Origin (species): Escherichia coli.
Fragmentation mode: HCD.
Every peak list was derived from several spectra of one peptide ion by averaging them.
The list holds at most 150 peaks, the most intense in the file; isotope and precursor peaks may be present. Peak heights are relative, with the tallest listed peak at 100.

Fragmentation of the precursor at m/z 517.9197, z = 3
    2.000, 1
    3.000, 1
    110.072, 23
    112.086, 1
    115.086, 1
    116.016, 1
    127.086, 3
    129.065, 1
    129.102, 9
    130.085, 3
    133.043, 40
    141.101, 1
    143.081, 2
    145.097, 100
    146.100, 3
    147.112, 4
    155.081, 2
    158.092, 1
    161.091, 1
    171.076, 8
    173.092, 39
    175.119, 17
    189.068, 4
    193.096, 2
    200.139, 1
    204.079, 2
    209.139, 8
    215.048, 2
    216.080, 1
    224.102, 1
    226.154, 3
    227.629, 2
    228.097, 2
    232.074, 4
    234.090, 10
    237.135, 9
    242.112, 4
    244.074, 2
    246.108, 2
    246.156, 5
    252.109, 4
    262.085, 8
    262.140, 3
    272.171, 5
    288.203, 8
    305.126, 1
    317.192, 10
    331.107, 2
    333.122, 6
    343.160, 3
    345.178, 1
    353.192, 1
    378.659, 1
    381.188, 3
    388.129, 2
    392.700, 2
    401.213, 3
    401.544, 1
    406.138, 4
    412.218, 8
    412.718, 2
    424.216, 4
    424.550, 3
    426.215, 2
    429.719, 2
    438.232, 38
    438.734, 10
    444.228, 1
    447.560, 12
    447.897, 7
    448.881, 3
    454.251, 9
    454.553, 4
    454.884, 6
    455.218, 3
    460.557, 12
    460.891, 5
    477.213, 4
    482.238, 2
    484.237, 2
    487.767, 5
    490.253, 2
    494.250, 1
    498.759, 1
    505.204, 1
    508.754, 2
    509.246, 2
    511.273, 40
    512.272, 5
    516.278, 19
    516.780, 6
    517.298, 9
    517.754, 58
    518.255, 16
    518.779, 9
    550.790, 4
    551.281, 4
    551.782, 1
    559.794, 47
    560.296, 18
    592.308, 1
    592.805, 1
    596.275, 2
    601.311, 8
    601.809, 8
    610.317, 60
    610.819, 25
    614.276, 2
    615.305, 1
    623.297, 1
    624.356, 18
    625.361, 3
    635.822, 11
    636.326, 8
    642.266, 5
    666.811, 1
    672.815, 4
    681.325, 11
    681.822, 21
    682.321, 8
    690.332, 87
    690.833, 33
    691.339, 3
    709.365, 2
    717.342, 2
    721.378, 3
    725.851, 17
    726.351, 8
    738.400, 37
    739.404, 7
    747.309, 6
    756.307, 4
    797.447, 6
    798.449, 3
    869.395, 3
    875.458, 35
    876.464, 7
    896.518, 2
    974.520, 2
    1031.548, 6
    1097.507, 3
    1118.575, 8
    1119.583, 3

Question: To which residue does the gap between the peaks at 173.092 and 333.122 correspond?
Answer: Difference 160.030, in line with cysteine (C) with carbamidomethylation (residue mass 160.031).

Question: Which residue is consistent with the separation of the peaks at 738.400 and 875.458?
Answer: Delta = 137.058; match: histidine (H) (residue mass 137.059).

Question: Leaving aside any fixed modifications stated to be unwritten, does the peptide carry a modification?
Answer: Yes, this peptide has carbamidomethylation on C3.

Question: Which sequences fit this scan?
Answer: TAC(+57.02)TSGVHNIGHAAR 99%

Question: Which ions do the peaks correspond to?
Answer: H immonium at 110.07 | R-NH3 immonium at 112.09 | int(AA-CO) at 115.09 | C(cam) immonium at 133.04 | int(AA) at 143.08 | a2 at 145.10 | a2 iso1 at 146.10 | b2-H2O at 155.08 | y1-NH3 at 158.09 | b2 at 173.09 | y1 at 175.12 | int(AC(+57.02)-CO) at 204.08 | int(VH-CO) at 209.14 | y4++ at 227.63 | int(TSG-H2O) at 228.10 | int(AC(+57.02)) at 232.07 | int(C(+57.02)T-CO) at 234.09 | int(VH) at 237.14 | int(C(+57.02)T-H2O) at 244.07 | int(TSG) at 246.11 | y2 at 246.16 | int(HN) at 252.11 | int(C(+57.02)T) at 262.09 | a3 at 305.13 | y3 at 317.19 | b3 at 333.12 | int(TSGV) at 345.18 | int(SGVH) at 381.19 | int(C(+57.02)TSG) at 406.14 | y8-NH3++ at 429.72 | y8++ at 438.23 | y8++ iso1 at 438.73 | y4 at 454.25 | y13+++ at 460.56 | y13+++ iso1 at 460.89 | y14+++ at 484.24 | y9++ at 487.77 | y5-NH3 at 494.25 | y5 at 511.27 | y5 iso1 at 512.27 | y10++ at 516.28 | y10++ iso1 at 516.78 | y11-H2O++ at 550.79 | y11-NH3++ at 551.28 | y11-NH3++ iso1 at 551.78 | y11++ at 559.79 | y11++ iso1 at 560.30 | y12-H2O++ at 601.31 | y12-H2O++ iso1 at 601.81 | y12++ at 610.32 | y12++ iso1 at 610.82 | y6 at 624.36 | y6 iso1 at 625.36 | y13-H2O++ at 681.33 | y13-NH3++ at 681.82 | y13-NH3++ iso1 at 682.32 | y13++ at 690.33 | y13++ iso1 at 690.83 | y13++ iso2 at 691.34 | y14-NH3++ at 717.34 | y7-NH3 at 721.38 | y14++ at 725.85 | y14++ iso1 at 726.35 | y7 at 738.40 | y7 iso1 at 739.40 | y8 at 875.46 | y8 iso1 at 876.46 | y9 at 974.52 | y10 at 1031.55 | y11 at 1118.58 | y11 iso1 at 1119.58